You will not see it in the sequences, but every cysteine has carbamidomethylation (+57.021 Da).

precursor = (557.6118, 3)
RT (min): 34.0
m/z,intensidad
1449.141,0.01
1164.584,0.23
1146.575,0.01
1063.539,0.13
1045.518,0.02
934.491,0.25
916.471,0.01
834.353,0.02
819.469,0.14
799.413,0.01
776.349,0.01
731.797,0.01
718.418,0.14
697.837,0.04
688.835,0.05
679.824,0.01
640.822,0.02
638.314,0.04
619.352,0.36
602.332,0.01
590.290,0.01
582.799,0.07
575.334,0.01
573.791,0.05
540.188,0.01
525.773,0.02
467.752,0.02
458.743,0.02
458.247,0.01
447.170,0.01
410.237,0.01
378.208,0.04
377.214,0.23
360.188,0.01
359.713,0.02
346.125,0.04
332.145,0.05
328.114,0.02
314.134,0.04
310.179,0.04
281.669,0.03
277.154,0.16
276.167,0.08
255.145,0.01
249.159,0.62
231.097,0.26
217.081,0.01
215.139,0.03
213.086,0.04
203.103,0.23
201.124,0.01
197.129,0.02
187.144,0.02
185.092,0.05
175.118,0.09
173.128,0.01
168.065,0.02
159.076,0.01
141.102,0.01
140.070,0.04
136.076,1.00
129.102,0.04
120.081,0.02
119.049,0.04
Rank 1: YLTETEDTVK(gg)TTR - 0.99
Mods: a diglycine remnant of ubiquitin on K10
Calculated mass: 1669.8159 Da
Precursor mass error: -1.4 ppm
Cleavages seen: 10 of 12
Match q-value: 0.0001
Protein match: Dedicator of cytokinesis protein 10 (Dock10, Q8BZN6)
Residues: 340-352
Organism: Mus musculus
Stretches of unproven order: Y1-L2, T3-E4
Interpreted peaks: 136.076 Y immonium | 173.128 int. TV-CO | 175.118 y1 | 185.092 int. TT-H2O | 187.144 int. LT-CO | 197.129 int. LT-H2O | 201.124 int. TV | 203.103 int. TT | 213.086 int. TE-H2O | 215.139 int. LT | 217.081 int. DT | 231.097 int. TE | 249.159 a2 | 276.167 y2 | 277.154 b2 | 310.179 y4 2+ | 314.134 int. TET-H2O | 328.114 int. TED-H2O | 332.145 int. TET | 346.125 int. TED | 359.713 y5 2+ | 360.188 b3-H2O | 377.214 y3 | 410.237 y6 2+ | 447.170 int. TEDT | 458.743 y7-H2O 2+ | 467.752 y7 2+ | 573.791 y9-H2O 2+ | 582.799 y9 2+ | 602.332 y4-NH3 | 619.352 y4 | 638.314 y10-H2O 2+ | 688.835 y11-H2O 2+ | 697.837 y11 2+ | 718.418 y5 | 819.469 y6 | 834.353 b7-H2O | 934.491 y7 | 1045.518 y8-H2O | 1063.539 y8 | 1146.575 y9-H2O | 1164.584 y9

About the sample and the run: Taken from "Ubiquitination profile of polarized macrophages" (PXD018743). The sample was obtained from Mus musculus. Sample conditions: material: macrophages; treatment: lipopolysaccharide; extract: K-ε-GG ubiquitin remnant peptide enrichment. The protein sample was treated with trypsin for digestion. Tandem mass spectra were obtained on Q Exactive by means of HCD fragmentation.